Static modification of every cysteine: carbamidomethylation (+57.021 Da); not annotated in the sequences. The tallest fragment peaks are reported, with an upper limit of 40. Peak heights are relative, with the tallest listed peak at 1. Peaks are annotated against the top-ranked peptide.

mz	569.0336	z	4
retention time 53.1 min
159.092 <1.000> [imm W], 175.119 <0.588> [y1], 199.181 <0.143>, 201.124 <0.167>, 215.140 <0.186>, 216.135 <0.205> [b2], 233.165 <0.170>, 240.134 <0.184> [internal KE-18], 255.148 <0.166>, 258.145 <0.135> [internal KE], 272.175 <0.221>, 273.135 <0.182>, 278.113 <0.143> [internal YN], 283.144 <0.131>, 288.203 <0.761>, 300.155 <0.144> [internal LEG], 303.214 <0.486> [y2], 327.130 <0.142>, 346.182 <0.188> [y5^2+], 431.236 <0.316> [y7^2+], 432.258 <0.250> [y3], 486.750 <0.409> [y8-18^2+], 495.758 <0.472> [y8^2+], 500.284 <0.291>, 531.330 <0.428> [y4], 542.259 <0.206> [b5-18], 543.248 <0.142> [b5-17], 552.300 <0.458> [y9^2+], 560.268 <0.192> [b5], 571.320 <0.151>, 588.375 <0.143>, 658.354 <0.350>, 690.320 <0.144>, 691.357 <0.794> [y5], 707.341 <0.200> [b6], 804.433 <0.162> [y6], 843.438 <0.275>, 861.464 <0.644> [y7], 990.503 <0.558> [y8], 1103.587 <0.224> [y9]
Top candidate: SKENTFYNWLEGLCVEKR
ID confidence: very strong
Modified residues: only the fixed ones
Theoretical neutral mass: 2272.0947 Da
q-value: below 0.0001
Protein: ERO1-like protein alpha (Ero1a, Q8R180)
Location: 224-241

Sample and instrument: Material from Mus musculus was analysed. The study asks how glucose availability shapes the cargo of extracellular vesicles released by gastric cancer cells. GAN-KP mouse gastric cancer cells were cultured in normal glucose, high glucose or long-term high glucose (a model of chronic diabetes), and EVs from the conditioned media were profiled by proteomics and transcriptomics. Digestion of the proteins employed trypsin. Acquisition instrument: Q Exactive.